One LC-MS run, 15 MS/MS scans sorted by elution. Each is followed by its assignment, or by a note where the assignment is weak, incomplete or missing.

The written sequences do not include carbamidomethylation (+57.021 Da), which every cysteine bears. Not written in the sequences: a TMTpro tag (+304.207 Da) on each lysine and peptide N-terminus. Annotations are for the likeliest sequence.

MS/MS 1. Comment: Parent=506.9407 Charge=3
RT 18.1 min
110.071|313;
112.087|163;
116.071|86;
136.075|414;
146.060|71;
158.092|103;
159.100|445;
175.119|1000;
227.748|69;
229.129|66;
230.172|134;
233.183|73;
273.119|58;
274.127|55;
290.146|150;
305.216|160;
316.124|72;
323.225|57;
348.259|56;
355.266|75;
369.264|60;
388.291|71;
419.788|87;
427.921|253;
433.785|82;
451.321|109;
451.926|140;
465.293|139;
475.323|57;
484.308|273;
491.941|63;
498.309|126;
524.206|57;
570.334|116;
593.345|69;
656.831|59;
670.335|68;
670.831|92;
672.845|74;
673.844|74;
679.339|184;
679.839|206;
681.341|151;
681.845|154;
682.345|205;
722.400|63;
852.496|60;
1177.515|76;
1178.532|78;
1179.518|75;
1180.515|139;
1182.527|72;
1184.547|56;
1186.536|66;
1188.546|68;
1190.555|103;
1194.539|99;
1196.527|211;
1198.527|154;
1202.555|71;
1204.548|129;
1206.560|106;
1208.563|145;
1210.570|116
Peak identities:
y1 175.119
y2 290.146
y4 524.206
b1 2+ 369.264
b4 2+ 498.309
b7 2+ 672.845
y1-NH3 158.092
y2-NH3 273.119
Imm-R-NH3 112.087
intact tag 305.216
Ranking:
1) KSGNSM(ox)DR - 50%
2) KEEDPDR + a sodium ion in place of a proton (+21.982 Da) (site open) - 10%
Different peptides fit this precursor.

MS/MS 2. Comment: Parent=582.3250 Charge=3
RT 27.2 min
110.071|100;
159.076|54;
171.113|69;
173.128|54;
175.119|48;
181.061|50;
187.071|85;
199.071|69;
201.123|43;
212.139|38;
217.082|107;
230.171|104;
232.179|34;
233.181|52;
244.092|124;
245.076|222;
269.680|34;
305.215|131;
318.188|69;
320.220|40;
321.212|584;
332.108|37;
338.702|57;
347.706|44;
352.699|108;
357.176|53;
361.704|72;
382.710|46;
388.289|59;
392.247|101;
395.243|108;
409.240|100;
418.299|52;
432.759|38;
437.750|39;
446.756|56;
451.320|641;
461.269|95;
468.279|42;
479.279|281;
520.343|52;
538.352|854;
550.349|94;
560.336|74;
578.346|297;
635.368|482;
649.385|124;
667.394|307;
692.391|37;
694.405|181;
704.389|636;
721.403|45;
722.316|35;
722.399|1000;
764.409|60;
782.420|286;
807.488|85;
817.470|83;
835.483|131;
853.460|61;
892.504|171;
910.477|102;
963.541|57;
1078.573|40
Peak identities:
y1 451.320
y2 538.352
y2 2+ 269.680
y3 667.394
y4 782.420
y5 853.460
y6 910.477
b1 392.247
b2 479.279
b3 578.346
b4 635.368
b5 722.399
b6 835.483
b7 892.504
b8 963.541
b9 1078.573
y2-H2O 520.343
y3-H2O 649.385
y4-H2O 764.409
y4-H2O 2+ 382.710
b2-H2O 461.269
b3-H2O 560.336
b5-H2O 704.389
b6-H2O 817.470
a3 550.349
a5 694.405
a6 807.488
internal AD-CO 159.076
internal LG 171.113
internal SL-CO 173.128
internal AD 187.071
internal ES-H2O 199.071
internal SL 201.123
internal ES 217.082
internal GAD 244.092
internal DE 245.076
internal DES 332.108
internal LGAD 357.176
intact tag 305.215
Ranking:
1) SSVGSLGADESK - 99%
Modifications: only the fixed ones
Precursor mass error: +1.8 ppm
Matched intensity: 79%
Backbone bonds with an ion: 11 of 11
Protein match: Tyrosyl-DNA phosphodiesterase 1 (TDP1, Q9NUW8)
Protein positions: 399-410
Species: Homo sapiens
Termini: one end was not made by the enzyme

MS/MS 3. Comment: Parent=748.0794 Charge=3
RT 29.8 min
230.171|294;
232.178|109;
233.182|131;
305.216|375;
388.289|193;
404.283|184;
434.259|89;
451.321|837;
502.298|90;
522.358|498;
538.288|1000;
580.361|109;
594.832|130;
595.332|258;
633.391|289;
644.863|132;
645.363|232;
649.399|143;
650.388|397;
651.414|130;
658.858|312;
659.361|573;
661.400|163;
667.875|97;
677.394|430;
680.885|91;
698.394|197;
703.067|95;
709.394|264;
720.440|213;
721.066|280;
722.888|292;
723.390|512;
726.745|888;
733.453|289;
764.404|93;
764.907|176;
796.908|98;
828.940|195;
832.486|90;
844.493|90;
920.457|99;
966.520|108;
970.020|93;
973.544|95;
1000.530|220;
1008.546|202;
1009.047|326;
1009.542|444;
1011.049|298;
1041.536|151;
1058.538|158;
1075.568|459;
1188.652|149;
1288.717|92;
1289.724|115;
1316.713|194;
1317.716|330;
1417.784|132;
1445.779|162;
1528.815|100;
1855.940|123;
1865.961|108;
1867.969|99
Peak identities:
y1 451.321
y2 522.358
b1 434.259
b4 832.486
b6 1075.568
b6 2+ 538.288
b7 1188.652
b7 2+ 594.832
b8 1316.713
b8 2+ 658.858
b9 2+ 722.888
y3-NH3 633.391
y4-CH4SO 733.453
b6-NH3 1058.538
a8 1288.717
intact tag 305.216
b7 2+ M+1 595.332
b8 2+ M+1 659.361
b9 2+ M+1 723.390
a8 M+1 1289.724
b8 M+1 1317.716
Ranking:
1) ERLEQDLQQM(ox)QAK with an M+1 precursor - 98%
Modifications: oxidation on M10
Matched intensity: 46%
Backbone bonds with an ion: 8 of 12
Protein match: Nucleoprotein TPR (TPR, P12270)
Protein positions: 1284-1296
Species: Homo sapiens

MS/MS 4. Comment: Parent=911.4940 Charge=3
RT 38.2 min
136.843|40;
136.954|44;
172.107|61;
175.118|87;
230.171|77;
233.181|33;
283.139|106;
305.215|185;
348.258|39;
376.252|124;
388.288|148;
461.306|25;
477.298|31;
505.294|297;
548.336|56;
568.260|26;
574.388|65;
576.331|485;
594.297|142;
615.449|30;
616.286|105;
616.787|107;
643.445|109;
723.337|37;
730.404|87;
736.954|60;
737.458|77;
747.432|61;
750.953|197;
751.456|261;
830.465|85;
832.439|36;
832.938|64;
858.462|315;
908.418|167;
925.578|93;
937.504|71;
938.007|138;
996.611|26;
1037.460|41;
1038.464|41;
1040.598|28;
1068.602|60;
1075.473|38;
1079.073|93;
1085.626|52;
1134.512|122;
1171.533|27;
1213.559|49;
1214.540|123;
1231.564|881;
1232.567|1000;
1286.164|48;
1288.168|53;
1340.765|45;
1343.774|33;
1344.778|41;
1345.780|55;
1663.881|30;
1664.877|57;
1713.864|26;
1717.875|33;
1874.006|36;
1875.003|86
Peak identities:
y1 175.118
y5 594.297
y6 723.337
y8 908.418
y9 1037.460
y10 1134.512
y11 1231.564
y11 2+ 616.286
y12 1663.881
y12 2+ 832.439
y14 1874.006
y14 2+ 937.504
b1 376.252
b2 505.294
b3 576.331
b5 730.404
b6 858.462
b8 1068.602
b9 2+ 750.953
y11-H2O 1213.559
y11-NH3 1214.540
a1 348.258
a2 477.298
a3 548.336
a6 830.465
a8 1040.598
internal PGQ 283.139
internal PLK 643.445
internal PGQPLK 925.578
intact tag 305.215
y11 2+ M+1 616.787
b9 2+ M+1 751.456
y12 2+ M+1 832.938
y14 2+ M+1 938.007
y9 M+1 1038.464
y11 M+1 1232.567
y12 M+1 1664.877
y14 M+1 1875.003
Ranking:
1) AEAPGQPLKPPEGQEGFSQR with an M+1 precursor - 90%
Modifications: only the fixed ones
Matched intensity: 82%
Backbone bonds with an ion: 13 of 19
Protein match: Zinc finger protein 629 (ZNF629, Q9UEG4)
Protein positions: 634-653
Species: Homo sapiens

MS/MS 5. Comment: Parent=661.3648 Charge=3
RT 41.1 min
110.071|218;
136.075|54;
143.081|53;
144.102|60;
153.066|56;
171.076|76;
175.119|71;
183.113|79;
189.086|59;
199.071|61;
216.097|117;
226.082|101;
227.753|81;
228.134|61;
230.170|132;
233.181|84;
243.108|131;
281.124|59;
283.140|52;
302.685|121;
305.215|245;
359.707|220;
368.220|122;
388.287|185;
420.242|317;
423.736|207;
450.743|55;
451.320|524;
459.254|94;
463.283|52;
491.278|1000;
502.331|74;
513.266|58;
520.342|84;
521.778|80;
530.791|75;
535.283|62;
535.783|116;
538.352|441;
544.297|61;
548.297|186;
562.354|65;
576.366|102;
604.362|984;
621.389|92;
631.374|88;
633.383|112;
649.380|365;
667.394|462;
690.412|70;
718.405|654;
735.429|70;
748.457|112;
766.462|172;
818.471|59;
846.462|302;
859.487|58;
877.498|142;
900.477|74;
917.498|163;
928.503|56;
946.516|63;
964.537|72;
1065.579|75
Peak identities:
y1 451.320
y2 538.352
y3 667.394
y4 766.462
y5 877.498
y7 1065.579
b1 420.242
b2 491.278
b3 604.362
b4 718.405
b5 846.462
b6 917.498
y2-H2O 520.342
y3-H2O 649.380
y4-H2O 748.457
y5-H2O 859.487
y6-H2O 946.516
b6-NH3 900.477
a2 463.283
a3 576.366
a4 690.412
a5 818.471
internal SQ(-nh3)-CO 171.076
internal TS 189.086
internal SQ(-nh3) 199.071
internal LN 228.134
internal NQ 243.108
intact tag 305.215
Ranking:
1) DALNQATSQ(-nh3)VESK - 40%

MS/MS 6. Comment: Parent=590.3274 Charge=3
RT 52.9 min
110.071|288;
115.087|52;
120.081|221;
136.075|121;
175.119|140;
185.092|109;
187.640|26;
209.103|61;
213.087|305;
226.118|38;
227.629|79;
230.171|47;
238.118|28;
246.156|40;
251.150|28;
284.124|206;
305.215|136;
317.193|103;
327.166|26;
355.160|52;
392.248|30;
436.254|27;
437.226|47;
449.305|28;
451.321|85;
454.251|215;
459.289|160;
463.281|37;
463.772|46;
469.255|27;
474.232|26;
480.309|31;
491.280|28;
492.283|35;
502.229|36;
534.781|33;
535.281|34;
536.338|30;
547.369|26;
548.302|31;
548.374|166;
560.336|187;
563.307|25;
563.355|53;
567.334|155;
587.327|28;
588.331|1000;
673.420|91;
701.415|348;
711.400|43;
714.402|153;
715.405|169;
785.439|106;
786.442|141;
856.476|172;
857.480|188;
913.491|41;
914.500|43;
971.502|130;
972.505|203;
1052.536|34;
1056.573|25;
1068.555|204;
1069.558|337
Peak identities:
y1 175.119
y2 246.156
y3 317.193
y4 454.251
y4 2+ 227.629
y5 567.334
y6 714.402
y7 785.439
y8 856.476
y9 971.502
y10 1068.555
y10 2+ 534.781
b2 459.289
b3 588.331
b4 701.415
b6 913.491
y4-NH3 437.226
a3 560.336
a4 673.420
internal PD-CO 185.092
internal HA 209.103
internal PD 213.087
internal IH 251.150
internal PDA 284.124
internal PDAA 355.160
internal AFIH 469.255
internal PDAAF 502.229
Imm-H 110.071
Imm-F 120.081
intact tag 305.215
y10 2+ M+1 535.281
y8 M+1 857.480
b6 M+1 914.500
Ranking:
1) PGEIPDAAFIHAAR - 99%
Modifications: only the fixed ones
Precursor mass error: +0.6 ppm
Matched intensity: 72%
Backbone bonds with an ion: 12 of 13
Protein match: PAX3- and PAX7-binding protein 1 (PAXBP1, Q9Y5B6)
Protein positions: 216-229
Species: Homo sapiens

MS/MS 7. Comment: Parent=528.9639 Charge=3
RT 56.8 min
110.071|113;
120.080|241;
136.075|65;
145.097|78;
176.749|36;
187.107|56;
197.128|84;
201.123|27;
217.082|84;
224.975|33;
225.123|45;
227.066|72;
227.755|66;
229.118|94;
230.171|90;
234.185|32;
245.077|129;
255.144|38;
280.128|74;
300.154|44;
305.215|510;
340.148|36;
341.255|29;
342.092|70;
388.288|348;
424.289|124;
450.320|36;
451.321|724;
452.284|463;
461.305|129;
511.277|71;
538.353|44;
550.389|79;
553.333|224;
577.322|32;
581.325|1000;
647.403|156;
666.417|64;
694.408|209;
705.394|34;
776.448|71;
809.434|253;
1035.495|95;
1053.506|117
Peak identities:
y1 451.321
y2 550.389
y3 647.403
y4 776.448
b1 452.284
b2 581.325
b3 694.408
b4 809.434
b6 1035.495
a1 424.289
a2 553.333
a3 666.417
internal LD-CO 201.123
internal DE-CO 217.082
internal ED(-h2o) 227.066
internal LD 229.118
internal DE 245.077
internal DED(-h2o) 342.092
Imm-F 120.080
intact tag 305.215
Ranking:
1) FELDED(-h2o)VK - 85%
Modifications: dehydration on D6
Precursor mass error: +0.4 ppm
Matched intensity: 73%
Backbone bonds with an ion: 7 of 7
Protein match: Ubiquitin carboxyl-terminal hydrolase 5 (USP5, P45974)
Protein positions: 114-121
Species: Homo sapiens

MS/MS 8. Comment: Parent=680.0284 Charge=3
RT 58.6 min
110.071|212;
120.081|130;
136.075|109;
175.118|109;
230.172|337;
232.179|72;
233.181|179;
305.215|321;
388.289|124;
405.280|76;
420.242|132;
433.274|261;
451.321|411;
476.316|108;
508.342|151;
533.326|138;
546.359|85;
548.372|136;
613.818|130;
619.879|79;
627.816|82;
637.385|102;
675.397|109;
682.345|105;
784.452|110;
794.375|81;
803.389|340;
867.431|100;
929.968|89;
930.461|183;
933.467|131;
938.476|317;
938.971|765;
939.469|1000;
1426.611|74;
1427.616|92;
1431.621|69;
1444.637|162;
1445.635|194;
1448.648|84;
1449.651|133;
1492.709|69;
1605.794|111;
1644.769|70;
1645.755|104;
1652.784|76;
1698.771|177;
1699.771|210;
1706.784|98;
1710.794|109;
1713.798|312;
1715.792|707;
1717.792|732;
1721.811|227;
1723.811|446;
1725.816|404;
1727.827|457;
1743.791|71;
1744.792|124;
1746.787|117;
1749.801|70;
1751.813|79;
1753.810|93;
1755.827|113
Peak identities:
y1 451.321
y3 637.385
y4 784.452
y9 2+ 682.345
b1 433.274
b2 546.359
b3 675.397
a1 405.280
Imm-F 120.081
intact tag 305.215
Ranking:
1) QLENSLNEFGEK, carrying a sodium ion in place of a proton (+21.982 Da) at an undetermined site - 40%

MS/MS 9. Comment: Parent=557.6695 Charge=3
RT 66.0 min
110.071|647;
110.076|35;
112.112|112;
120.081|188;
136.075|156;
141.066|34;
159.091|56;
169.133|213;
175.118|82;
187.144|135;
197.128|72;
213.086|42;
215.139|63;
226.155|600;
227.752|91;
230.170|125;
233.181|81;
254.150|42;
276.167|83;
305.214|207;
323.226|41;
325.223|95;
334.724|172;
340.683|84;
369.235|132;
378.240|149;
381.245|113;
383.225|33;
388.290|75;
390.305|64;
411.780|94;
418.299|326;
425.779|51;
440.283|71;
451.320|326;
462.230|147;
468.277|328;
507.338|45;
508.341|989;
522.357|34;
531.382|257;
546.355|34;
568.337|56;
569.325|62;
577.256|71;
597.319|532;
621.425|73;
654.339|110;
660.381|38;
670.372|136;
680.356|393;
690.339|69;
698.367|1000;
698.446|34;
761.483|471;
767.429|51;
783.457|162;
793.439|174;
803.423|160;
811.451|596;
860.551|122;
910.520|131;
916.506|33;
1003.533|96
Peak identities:
y1 451.320
y2 508.341
y3 621.425
y5 761.483
y5 2+ 381.245
y6 860.551
b1 468.277
b2 597.319
b3 698.367
b4 811.451
b5 910.520
b3-H2O 680.356
b4-H2O 793.439
a1 440.283
a2 569.325
a3 670.372
a4 783.457
internal GT(-h2o) 141.066
internal T(-h2o)I-CO 169.133
internal TL-CO 187.144
internal T(-h2o)I 197.128
internal TL 215.139
internal GT(-h2o)I 254.150
Imm-Y 136.075
intact tag 305.214
Ranking:
1) YETLVGT(-h2o)IGK - 90%
Modifications: dehydration on T7
Precursor mass error: -2.0 ppm
Matched intensity: 58%
Backbone bonds with an ion: 8 of 9
Protein match: M-phase phosphoprotein 6 (MPHOSPH6, Q99547)
Protein positions: 118-127
Species: Homo sapiens

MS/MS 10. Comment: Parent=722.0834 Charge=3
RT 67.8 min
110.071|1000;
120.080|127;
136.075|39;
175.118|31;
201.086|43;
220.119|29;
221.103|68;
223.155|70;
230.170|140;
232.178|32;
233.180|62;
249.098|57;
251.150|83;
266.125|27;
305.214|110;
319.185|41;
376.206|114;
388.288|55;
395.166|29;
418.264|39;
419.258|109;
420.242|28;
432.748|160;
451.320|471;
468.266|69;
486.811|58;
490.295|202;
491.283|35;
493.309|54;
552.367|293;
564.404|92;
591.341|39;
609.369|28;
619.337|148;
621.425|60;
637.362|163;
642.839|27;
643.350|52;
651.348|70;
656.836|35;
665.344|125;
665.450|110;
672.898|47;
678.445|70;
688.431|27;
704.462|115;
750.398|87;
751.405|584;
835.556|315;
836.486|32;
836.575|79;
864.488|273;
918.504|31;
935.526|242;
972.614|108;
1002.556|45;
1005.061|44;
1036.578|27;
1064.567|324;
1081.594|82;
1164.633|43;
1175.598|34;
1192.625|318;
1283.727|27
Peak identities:
y1 451.320
y2 552.367
y3 665.450
y5 835.556
y6 972.614
y6 2+ 486.811
b1 419.258
b2 490.295
b3 637.362
b4 751.405
b5 864.488
b6 935.526
b7 1064.567
b8 1192.625
b9 2+ 665.344
b11 2+ 750.398
y4-H2O 704.462
y9-NH3 1283.727
b6-NH3 918.504
b8-NH3 1175.598
b9-NH3 2+ 656.836
a3 609.369
a7 1036.578
a8 1164.633
internal AE 201.086
internal HL-CO 223.155
internal HL 251.150
internal QH 266.125
internal EQH 395.166
Imm-H 110.071
Imm-F 120.080
intact tag 305.214
Ranking:
1) NAFNLAEQHLGLTK - 99%
Modifications: only the fixed ones
Precursor mass error: -0.6 ppm
Matched intensity: 74%
Backbone bonds with an ion: 12 of 13
Protein match: Spectrin beta chain, non-erythrocytic 1 (SPTBN1, Q01082)
Protein positions: 236-249
Species: Homo sapiens
Termini: one end was not made by the enzyme

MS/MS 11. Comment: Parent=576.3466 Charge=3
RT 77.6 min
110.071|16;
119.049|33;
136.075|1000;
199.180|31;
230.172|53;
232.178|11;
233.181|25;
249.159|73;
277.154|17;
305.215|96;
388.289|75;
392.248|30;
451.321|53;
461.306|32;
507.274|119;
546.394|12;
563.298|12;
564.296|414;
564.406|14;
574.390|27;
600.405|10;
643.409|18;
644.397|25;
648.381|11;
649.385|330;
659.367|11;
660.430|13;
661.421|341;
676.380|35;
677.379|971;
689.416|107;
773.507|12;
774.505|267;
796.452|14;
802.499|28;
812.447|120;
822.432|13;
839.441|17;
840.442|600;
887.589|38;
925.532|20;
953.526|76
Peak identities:
y1 451.321
y2 564.406
y3 661.421
y4 774.505
y5 887.589
b1 392.248
b2 507.274
b3 564.296
b4 677.379
b5 840.442
b6 953.526
y2-H2O 546.394
y3-H2O 643.409
y3-NH3 644.397
b4-H2O 659.367
b5-H2O 822.432
a4 649.385
a5 812.447
a6 925.532
internal IY-CO 249.159
internal IY 277.154
Imm-Y 136.075
intact tag 305.215
Ranking:
1) SDGIYIIN(-nh3)LK - 75%

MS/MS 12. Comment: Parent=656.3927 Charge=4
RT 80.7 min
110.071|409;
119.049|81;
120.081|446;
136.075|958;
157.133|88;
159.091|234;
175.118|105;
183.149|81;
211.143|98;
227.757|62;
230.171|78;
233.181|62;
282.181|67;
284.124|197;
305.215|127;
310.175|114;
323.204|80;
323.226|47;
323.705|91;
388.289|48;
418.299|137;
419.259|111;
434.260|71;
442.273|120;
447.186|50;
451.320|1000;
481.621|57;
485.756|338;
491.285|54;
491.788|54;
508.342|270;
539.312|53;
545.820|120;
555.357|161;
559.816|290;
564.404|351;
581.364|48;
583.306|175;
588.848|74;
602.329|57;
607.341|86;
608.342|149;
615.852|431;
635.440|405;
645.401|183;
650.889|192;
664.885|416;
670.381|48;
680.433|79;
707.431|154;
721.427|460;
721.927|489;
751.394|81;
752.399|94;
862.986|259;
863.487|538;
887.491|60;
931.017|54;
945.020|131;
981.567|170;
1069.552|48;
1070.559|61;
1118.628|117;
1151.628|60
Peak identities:
y1 451.320
y2 564.404
y3 635.440
y17 4+ 545.820
b1 442.273
b2 555.357
b6 981.567
b6 2+ 491.285
b7 1118.628
b7 2+ 559.816
b8 2+ 608.342
b9 2+ 664.885
b10 2+ 721.427
b13 2+ 862.986
internal LP-CO 183.149
internal LP 211.143
internal IPA 282.181
internal PAD 284.124
internal PADY 447.186
internal PIIPAD 607.341
Imm-H 110.071
Imm-Y 136.075
intact tag 305.215
b6 2+ M+1 491.788
b10 2+ M+1 721.927
b13 2+ M+1 863.487
Ranking:
1) HLPTLDHPIIPADYVAIK with an M+1 precursor - 90%
Modifications: only the fixed ones
Matched intensity: 61%
Backbone bonds with an ion: 11 of 17
Protein match: Carbamoyl-phosphate synthase [ammonia], mitochondrial (CPS1, P31327)
Protein positions: 1292-1309
Species: Homo sapiens

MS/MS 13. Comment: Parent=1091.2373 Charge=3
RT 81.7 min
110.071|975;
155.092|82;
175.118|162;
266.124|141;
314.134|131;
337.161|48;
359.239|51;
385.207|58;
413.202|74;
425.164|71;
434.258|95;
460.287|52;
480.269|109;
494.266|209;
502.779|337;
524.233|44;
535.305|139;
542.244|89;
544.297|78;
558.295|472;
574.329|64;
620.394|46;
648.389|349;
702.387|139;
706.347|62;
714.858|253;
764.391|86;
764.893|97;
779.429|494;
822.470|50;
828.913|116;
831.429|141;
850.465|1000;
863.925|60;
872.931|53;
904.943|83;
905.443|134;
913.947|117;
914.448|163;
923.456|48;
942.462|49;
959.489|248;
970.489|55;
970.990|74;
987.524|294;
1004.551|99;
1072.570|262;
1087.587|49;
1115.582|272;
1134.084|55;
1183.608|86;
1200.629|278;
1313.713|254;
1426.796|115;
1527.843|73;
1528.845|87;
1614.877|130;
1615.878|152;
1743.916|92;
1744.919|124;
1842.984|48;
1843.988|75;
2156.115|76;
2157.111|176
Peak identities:
y1 175.118
y3 359.239
y4 460.287
y5 574.329
y6 702.387
y7 831.429
y8 959.489
y9 1072.570
y10 1200.629
y11 1313.713
y12 1426.796
y13 1527.843
y14 1614.877
y15 1743.916
y16 1842.984
y19 2156.115
b1 434.258
b2 535.305
b3 648.389
b4 779.429
b5 850.465
b6 987.524
b6 2+ 494.266
b7 1115.582
b7 2+ 558.295
b10 2+ 714.858
b11 2+ 764.391
b12 2+ 828.913
y8-NH3 942.462
y10-NH3 1183.608
y20-NH3 2+ 1134.084
b10-NH3 2+ 706.347
b14-H2O 2+ 913.947
b14-NH3 2+ 914.448
b15-H2O 2+ 970.489
a3 620.394
a5 822.470
a7 1087.587
internal HQ 266.124
internal PTD 314.134
internal AHQ 337.161
internal PTDV 413.202
internal PTDVE 542.244
Imm-H 110.071
b11 2+ M+1 764.893
b15-H2O 2+ M+1 970.990
y13 M+1 1528.845
y14 M+1 1615.878
y15 M+1 1744.919
y16 M+1 1843.988
y19 M+1 2157.111
Ranking:
1) ETIMAHQPTDVESTLLQLQEQNTAIR with an M+1 precursor - 99%
Modifications: only the fixed ones
Matched intensity: 88%
Backbone bonds with an ion: 22 of 25
Protein match: Cytospin-A (SPECC1L, Q69YQ0)
Protein positions: 229-254
Species: Homo sapiens

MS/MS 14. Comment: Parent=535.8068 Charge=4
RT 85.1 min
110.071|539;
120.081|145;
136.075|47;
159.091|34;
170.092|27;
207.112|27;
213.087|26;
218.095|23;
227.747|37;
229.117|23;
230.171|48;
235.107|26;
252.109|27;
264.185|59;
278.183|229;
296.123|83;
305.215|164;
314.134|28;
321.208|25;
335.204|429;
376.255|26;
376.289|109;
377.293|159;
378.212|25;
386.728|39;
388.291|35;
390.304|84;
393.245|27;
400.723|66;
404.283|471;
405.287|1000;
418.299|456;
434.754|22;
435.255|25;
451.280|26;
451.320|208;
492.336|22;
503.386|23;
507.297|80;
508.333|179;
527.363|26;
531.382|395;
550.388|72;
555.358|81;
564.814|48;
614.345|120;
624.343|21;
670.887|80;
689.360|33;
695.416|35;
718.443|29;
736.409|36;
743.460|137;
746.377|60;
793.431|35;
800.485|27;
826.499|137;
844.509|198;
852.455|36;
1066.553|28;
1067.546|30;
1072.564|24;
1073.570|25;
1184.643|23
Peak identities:
y1 451.320
y2 550.388
y6 2+ 507.297
y7 2+ 564.814
y8 2+ 614.345
y9 2+ 670.887
y10 2+ 736.409
y11 2+ 793.431
b1 418.299
b2 555.358
b2 2+ 278.183
b3 2+ 335.204
b4 2+ 400.723
b9 2+ 689.360
b10 2+ 746.377
a1 390.304
a2 527.363
Imm-H 110.071
intact tag 305.215
Ranking:
1) LHNMIVDLDNVVK with a sodium ion in place of a proton (+21.982 Da) (unlocalised) - 90%
Protein match: MICOS complex subunit MIC60 (IMMT, Q16891)
Protein positions: 331-343
Species: Homo sapiens

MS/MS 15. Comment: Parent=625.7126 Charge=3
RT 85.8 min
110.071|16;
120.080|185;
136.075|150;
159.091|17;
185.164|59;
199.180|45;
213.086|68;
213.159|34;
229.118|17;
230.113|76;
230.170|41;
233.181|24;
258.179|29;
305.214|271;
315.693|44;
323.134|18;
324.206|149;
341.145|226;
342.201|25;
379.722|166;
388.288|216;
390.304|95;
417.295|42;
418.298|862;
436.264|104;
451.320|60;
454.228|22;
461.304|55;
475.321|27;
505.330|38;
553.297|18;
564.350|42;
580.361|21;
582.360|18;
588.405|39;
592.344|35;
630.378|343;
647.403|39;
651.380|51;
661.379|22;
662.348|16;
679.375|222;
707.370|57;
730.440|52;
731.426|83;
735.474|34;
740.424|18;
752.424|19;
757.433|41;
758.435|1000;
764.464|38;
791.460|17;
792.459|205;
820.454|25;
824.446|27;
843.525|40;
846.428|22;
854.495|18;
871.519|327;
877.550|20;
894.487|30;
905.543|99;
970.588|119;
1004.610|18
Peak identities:
y1 451.320
y2 582.360
y3 679.375
y4 792.459
y5 905.543
y6 1004.610
b1 418.298
b3 630.378
b4 758.435
b5 871.519
b6 970.588
y2-H2O 564.350
y3-NH3 662.348
b4-H2O 740.424
b5-NH3 854.495
a1 390.304
a4 730.440
a5 843.525
internal LV-CO 185.164
internal PD 213.086
internal LV 213.159
internal PDQ 341.145
internal PDQL 454.228
internal PDQLV 553.297
intact tag 305.214
Ranking:
1) IPDQLVILD(-h2o)MK - 85%
Modifications: dehydration on D9
Precursor mass error: -2.0 ppm
Matched intensity: 67%
Backbone bonds with an ion: 9 of 10
Protein match: Transmembrane emp24 domain-containing protein 10 (TMED10, P49755)
Protein positions: 117-127
Species: Homo sapiens

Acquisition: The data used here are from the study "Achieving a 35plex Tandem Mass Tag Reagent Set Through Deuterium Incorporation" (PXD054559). Organism(s): Homo sapiens. Sample conditions: material: cells. Protease used: trypsin. The fragments were produced by HCD.